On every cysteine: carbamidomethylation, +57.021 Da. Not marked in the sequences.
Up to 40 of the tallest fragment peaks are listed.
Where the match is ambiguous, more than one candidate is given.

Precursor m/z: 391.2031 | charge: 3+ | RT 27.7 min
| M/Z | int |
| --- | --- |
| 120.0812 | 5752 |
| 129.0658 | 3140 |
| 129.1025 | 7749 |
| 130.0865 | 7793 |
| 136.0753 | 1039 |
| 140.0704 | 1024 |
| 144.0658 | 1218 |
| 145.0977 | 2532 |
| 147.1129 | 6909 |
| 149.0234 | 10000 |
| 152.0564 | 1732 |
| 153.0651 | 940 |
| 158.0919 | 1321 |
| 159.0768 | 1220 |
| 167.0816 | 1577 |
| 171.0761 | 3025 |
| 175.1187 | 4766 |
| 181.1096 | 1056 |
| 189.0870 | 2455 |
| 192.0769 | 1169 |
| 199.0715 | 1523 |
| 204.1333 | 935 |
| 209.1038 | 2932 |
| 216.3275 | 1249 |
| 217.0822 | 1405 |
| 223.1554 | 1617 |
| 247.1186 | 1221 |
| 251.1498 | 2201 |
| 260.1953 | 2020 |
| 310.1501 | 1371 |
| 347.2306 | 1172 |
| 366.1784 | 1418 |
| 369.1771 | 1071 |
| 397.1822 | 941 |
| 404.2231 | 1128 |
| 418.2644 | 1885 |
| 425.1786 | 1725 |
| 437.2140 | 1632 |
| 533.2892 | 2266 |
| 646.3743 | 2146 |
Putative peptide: TDTAHLDASLK
How sure: 99%
Alternatives: none
Chemical formula: C49H82N14O19
Intensity explained: 44%
Protein: Pyruvate dehydrogenase [ubiquinone] (poxB, B4F191)
Residues: 328-338
Species: Proteus mirabilis
Residues whose order the peaks leave open: T1-D2, T3-H5
Annotation: {"129.1025": "y1-H2O", "130.0865": "y1-NH3", "147.1129": "y1", "189.0870": "a2", "199.0715": "b2-H2O", "217.0822": "b2", "260.1953": "y2", "310.1501": "TAH internal", "347.2306": "y3", "366.1784": "HLD internal", "418.2644": "y4", "425.1786": "DTAH internal", "437.2140": "AHLD internal", "533.2892": "y5", "646.3743": "y6"}

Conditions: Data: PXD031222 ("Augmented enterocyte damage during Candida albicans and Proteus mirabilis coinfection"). The study covers Candida albicans and Proteus mirabilis HI4320. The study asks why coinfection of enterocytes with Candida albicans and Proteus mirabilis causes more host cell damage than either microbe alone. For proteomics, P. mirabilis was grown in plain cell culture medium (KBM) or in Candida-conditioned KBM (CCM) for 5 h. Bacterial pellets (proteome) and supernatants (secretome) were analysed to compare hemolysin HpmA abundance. Conditions of this sample: strain: HI4320; medium: KBM cell culture medium; treatment: none (unconditioned medium); time: 5 h. Enzyme: trypsin. MS used: Q Exactive HF.